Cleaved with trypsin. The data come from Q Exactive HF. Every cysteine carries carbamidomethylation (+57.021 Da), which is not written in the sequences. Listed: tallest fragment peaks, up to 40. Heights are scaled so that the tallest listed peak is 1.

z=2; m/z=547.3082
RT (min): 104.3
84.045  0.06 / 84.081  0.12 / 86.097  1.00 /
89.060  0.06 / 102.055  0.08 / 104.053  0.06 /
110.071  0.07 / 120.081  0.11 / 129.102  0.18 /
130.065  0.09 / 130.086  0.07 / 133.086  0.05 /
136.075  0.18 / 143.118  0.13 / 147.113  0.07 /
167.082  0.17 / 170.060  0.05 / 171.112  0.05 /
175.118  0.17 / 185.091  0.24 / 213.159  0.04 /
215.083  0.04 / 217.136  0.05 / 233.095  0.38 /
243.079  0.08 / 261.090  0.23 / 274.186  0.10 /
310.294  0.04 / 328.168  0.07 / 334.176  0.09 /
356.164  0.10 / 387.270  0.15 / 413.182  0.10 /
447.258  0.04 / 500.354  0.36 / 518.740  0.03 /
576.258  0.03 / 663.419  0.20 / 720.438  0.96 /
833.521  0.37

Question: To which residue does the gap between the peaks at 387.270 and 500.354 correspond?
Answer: The two peaks differ by 113.084; this matches leucine or isoleucine (L/I), residue mass 113.084.

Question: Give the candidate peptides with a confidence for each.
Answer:
#1 EMIGYLLVR, very high

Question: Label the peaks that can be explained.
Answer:
- 84.045: Imm-E-H2O
- 86.097: Imm-L/I
- 102.055: a1
- 104.053: Imm-M
- 136.075: Imm-Y
- 143.118: internal IG-CO
- 171.112: internal IG
- 175.118: y1
- 213.159: internal LV
- 233.095: a2
- 243.079: b2-H2O
- 261.090: b2
- 274.186: y2
- 334.176: internal IGY
- 356.164: b3-H2O
- 387.270: y3
- 413.182: b4-H2O
- 447.258: internal IGYL
- 500.354: y4
- 663.419: y5
- 720.438: y6
- 833.521: y7